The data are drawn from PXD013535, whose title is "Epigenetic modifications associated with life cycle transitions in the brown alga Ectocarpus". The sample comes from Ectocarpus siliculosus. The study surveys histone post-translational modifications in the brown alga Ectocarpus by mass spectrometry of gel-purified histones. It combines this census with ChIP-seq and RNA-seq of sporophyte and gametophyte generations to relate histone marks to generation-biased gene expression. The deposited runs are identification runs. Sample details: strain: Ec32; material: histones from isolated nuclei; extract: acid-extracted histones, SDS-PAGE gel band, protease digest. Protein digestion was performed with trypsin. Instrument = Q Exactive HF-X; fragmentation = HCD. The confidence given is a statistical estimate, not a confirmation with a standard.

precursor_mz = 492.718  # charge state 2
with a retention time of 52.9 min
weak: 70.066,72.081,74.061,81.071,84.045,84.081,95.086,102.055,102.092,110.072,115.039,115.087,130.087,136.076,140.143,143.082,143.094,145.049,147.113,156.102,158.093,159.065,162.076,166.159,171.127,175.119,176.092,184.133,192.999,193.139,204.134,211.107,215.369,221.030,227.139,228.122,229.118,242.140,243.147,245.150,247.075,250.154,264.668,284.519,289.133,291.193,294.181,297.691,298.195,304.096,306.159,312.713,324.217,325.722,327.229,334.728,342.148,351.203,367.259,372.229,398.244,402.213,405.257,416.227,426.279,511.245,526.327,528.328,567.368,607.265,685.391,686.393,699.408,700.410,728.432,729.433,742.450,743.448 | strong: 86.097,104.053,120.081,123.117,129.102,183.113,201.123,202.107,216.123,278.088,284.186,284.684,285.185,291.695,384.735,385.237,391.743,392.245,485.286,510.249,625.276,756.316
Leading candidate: EVMDGFMR (prob. 99%)
Modifications: none; Monoisotopic mass: 983.4205 Da; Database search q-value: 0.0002; From protein: Geranylgeranyl diphosphate reductase, chloroplastic (GGR, D7FRX5); Residues: 146-153; Precursor neutral mass: 983.421 Da
Matched peaks: imm V at 72.081; imm E-H2O at 84.045; a1 at 102.055; imm M at 104.053; imm F at 120.081; y1-NH3 at 158.093; y1 at 175.119; a2 at 201.123; b2-H2O at 211.107; b2 at 229.118; y2-NH3 at 289.133; y2 at 306.159; b3-H2O at 342.148; y4 at 510.249; y5-H2O at 607.265; y5 at 625.276; y6 at 756.316